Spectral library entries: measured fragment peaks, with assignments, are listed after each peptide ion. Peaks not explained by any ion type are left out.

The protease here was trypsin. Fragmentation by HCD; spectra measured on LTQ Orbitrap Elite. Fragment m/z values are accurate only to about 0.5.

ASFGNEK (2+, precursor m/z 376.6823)
120.1   81 "imm(F)"
129.2   14 "y1-H2O"
131.1   62 "a2"
141.1   3 "b2-H2O"
147.1   17 "y1"
159.1   36 "b2"
258.2   18 "y2-H2O"
276.2   18 "y2"
288.1   4 "b3-H2O"
297.7   22 "y5 2+"
373.2   8 "y3-NH3"
390.3   13 "y3"
391.2   3 "y3 iso1"
430.2   9 "y4-NH3"
447.2   100 "y4"
448.2   28 "y4 iso1"
576.3   4 "y5-H2O"
577.3   6 "y5-NH3"
594.3   86 "y5"
595.3   26 "y5 iso1"
663.4   7 "y6-H2O"
681.4   43 "y6"
682.4   14 "y6 iso1"
Probability correct: 99%